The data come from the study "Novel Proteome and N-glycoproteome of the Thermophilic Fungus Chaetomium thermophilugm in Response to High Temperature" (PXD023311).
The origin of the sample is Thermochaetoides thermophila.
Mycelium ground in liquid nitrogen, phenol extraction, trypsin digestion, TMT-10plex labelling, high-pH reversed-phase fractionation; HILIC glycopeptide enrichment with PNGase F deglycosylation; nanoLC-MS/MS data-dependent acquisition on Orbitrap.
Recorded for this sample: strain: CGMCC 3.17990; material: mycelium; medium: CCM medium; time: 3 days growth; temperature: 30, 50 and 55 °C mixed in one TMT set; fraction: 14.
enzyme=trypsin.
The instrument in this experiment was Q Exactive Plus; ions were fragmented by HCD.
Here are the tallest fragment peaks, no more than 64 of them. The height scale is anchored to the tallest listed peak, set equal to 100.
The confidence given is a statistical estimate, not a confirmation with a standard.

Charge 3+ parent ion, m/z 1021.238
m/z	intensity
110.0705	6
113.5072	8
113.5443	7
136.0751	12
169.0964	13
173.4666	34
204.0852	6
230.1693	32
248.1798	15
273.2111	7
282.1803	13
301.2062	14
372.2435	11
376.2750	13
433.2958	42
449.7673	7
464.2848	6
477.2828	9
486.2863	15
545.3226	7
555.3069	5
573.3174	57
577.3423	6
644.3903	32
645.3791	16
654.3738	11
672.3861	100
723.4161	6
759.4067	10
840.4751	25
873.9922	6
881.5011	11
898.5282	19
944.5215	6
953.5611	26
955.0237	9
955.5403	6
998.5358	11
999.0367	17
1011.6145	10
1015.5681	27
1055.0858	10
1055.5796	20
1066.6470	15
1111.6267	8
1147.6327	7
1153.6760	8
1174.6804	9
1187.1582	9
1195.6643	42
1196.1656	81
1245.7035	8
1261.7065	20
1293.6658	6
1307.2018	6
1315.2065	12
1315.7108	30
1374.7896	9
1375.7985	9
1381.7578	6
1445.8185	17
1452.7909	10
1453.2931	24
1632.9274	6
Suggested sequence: [TMT6plex]-AANSVPAILSYNSVALSYLPRPDGK[TMT6plex]
Assignment confidence: 99%
Lower-ranked matches: none close
Modified residues: a TMT 6/10/11-plex tag on the N-terminus and a TMT 6/10/11-plex tag on K25 | Matched intensity: 81% | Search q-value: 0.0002 | Observed mass: 3060.692 Da | Residues the ladder does not order: P6-A7, Y11-V14, P20-R21, P22-D23
Peak identities:
b5: 672.3861
y20^2 M+1: 1196.1656
b4: 573.3174
y2: 433.2958
y20^2: 1195.6643
intact tag: 230.1693
a5: 644.3903
b23^2 M+1: 1315.7108
precursor-17^3: 1015.5681
b8: 953.5611
b7: 840.4751
y17^2 M+1: 1055.5796
y9: 1261.7065
y6: 898.5282
y11: 1445.8185
y16^2 M+1: 999.0367
y4: 645.3791
b9: 1066.6470
b3: 486.2863
b1: 301.2062
int. PA: 169.0964
y1: 376.2750
int. PAI: 282.1803
b23^2: 1315.2065
imm. Y: 136.0751
b2: 372.2435
y6-17: 881.5011
y16^2: 998.5358
b5-18: 654.3738
y7: 1011.6145
y17^2: 1055.0858
y10 M+1: 1375.7985
y20-17^2: 1187.1582
y15^2: 955.0237
y8: 1174.6804
y10: 1374.7896
b10: 1153.6760
y18^2: 1111.6267
a4: 545.3226
a1: 273.2111
y6^2: 449.7673
y11^2: 723.4161
b4-18: 555.3069